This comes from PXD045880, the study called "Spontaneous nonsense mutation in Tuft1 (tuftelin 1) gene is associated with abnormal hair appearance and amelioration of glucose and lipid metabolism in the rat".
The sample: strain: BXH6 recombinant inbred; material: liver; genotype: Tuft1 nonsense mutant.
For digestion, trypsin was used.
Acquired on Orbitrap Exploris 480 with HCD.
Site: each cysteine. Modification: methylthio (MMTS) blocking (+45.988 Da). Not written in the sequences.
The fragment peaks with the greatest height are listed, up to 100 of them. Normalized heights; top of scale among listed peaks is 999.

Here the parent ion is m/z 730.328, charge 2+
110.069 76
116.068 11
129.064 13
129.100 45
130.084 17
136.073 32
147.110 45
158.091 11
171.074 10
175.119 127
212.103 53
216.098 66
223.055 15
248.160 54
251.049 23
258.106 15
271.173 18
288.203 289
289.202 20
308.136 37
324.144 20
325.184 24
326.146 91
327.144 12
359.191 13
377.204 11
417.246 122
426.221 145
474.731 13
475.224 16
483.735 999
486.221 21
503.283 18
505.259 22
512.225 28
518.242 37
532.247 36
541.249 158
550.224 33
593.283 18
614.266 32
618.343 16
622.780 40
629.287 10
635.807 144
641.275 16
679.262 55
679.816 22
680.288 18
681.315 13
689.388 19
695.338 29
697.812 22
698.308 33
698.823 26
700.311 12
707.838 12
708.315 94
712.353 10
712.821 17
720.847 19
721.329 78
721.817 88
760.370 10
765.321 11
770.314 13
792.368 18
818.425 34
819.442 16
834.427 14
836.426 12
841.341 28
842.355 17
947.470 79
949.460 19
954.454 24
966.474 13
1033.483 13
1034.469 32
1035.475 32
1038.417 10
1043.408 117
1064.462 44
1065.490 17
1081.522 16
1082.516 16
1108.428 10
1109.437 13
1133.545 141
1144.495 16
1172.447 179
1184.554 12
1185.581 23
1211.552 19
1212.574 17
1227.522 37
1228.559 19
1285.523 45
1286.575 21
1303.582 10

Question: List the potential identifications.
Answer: TNYDDRYDEIR, probability 99%

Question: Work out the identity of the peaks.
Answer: 483.735 = y7^2+, 288.203 = y2, 1172.447 = b9, 541.249 = y8^2+, 426.221 = y6^2+, 175.119 = y1, 417.246 = y3, 1043.408 = b8, 721.817 = parent-NH3^2+, 216.098 = b2, 1285.523 = b10, 1064.462 = y8-NH3, 622.780 = y9^2+, 1227.522 = y9-NH3, 532.247 = y8-H2O^2+, 550.224 = internal YDDR, 614.266 = y9-NH3^2+, 695.338 = y5, 271.173 = y2-NH3, 475.224 = y7-NH3^2+, 474.731 = y7-H2O^2+, 765.321 = b6, 158.091 = y1-NH3

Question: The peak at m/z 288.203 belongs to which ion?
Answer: m/z 288.203 = y2; the last 2 residues (IR), charge 1+.